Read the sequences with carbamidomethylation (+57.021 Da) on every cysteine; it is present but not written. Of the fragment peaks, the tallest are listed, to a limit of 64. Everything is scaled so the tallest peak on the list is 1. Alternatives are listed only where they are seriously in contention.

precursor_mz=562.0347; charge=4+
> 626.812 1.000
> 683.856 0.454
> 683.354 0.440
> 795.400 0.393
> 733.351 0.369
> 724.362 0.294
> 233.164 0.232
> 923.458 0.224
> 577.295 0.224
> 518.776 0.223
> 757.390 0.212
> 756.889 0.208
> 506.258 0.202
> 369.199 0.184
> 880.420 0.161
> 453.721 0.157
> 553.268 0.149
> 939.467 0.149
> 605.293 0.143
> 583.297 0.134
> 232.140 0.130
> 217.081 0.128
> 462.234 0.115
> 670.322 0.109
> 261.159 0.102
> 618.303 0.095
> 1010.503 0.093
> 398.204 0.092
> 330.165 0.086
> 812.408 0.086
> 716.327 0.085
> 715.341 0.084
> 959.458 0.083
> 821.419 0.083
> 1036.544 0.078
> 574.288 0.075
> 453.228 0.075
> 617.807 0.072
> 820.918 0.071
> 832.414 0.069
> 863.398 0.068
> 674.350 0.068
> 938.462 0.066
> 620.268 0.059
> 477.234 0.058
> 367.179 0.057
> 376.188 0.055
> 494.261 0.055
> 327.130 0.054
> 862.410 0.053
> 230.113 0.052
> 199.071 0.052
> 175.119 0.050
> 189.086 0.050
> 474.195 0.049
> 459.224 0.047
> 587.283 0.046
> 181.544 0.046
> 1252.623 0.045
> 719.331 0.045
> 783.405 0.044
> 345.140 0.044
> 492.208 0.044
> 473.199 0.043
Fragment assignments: y(1) at 175.119 | int(DT-CO) at 189.086 | int(DT-H2O) at 199.071 | int(DT) at 217.081 | int(TQ) at 230.113 | y(2) at 232.140 | a(2) at 233.164 | b(2) at 261.159 | int(DTQ-H2O) at 327.130 | int(LSE) at 330.165 | int(DTQ) at 345.140 | y(3) at 369.199 | b(3) at 376.188 | y(7) 2+ at 398.204 | y(8)-NH3 2+ at 453.721 | b(4)-H2O at 459.224 | y(8) 2+ at 462.234 | int(DTQQ) at 473.199 | b(4) at 477.234 | int(FDTQ) at 492.208 | y(4) at 506.258 | y(9) 2+ at 518.776 | y(10)-H2O 2+ at 574.288 | y(5) at 577.295 | y(10) 2+ at 583.297 | b(5)-H2O at 587.283 | b(5) at 605.293 | y(11)-H2O 2+ at 617.807 | y(11)-NH3 2+ at 618.303 | y(11) 2+ at 626.812 | y(12)-H2O 2+ at 674.350 | y(12) 2+ at 683.354 | y(12) 2+ iso1 at 683.856 | b(6)-H2O at 715.341 | b(6)-NH3 at 716.327 | y(6) at 724.362 | b(6) at 733.351 | y(13) 2+ at 756.889 | y(13) 2+ iso1 at 757.390 | y(7) at 795.400 | y(14)-NH3 2+ at 812.408 | y(14) 2+ at 820.918 | y(14) 2+ iso1 at 821.419 | b(7)-H2O at 862.410 | b(7)-NH3 at 863.398 | b(7) at 880.420 | y(8) at 923.458 | y(9) at 1036.544 | y(11) at 1252.623
Peptide call: LFDTQQFLSELQAFAHHGR
Certainty: confident, 99%
Modifications: none; Molecular formula: C102H149N29O29; Error: +0.9 ppm; Cleavages seen: 17 of 18; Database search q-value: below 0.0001; Protein: Interferon regulatory factor 4 (IRF4, Q15306); Residues whose order the peaks leave open: L1-F2

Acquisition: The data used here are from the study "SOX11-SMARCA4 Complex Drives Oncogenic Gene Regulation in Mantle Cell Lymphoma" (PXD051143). Material from Homo sapiens was analysed. Sample conditions: strain: JVM2; material: nuclear protein extract; genotype: BioID2 only (control); treatment: doxycycline 0.1 ug/mL and biotin 50 uM; time: 24 h; extract: streptavidin pull-down of biotinylated proteins. Proteins were digested with trypsin. Tandem mass spectra were obtained on Orbitrap Fusion Lumos by means of HCD fragmentation.